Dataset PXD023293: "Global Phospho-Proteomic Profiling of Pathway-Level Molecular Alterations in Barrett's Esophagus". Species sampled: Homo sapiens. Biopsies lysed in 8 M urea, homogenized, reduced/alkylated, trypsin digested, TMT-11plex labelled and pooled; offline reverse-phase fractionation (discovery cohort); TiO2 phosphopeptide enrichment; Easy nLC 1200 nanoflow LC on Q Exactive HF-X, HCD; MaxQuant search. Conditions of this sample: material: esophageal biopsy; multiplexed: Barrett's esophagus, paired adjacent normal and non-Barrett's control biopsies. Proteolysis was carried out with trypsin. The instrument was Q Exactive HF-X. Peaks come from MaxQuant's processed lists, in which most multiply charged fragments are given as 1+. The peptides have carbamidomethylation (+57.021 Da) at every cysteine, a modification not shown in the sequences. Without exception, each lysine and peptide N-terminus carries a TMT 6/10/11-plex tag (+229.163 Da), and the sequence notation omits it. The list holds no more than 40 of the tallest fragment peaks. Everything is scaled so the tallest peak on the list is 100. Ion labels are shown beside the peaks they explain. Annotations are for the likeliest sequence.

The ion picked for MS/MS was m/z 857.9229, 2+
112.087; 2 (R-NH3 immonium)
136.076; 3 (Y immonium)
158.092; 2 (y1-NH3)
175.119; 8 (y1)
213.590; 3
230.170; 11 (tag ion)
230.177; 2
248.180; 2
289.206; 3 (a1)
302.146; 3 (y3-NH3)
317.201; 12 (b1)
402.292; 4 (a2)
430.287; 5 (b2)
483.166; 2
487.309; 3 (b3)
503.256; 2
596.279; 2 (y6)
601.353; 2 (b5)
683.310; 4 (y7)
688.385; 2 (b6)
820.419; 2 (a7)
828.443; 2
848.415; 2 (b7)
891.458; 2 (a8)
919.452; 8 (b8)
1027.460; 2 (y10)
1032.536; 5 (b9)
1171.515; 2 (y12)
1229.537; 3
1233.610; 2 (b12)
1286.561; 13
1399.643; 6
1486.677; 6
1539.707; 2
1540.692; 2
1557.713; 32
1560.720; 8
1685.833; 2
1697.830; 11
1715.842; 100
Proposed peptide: SIGGGSCAISGGYGSR
Confidence: high
PTMs: only the fixed ones
Molecular formula: C67[13C]4H116N21[15N]O25S
Monoisotopic mass: 1713.8307 Da
Intensity explained: 31%
Cleavages seen: 12 of 15
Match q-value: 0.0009
Observed mass: 1713.831 Da
Peptide ends: one end was not made by the enzyme
Order taken from the database: Y13-S15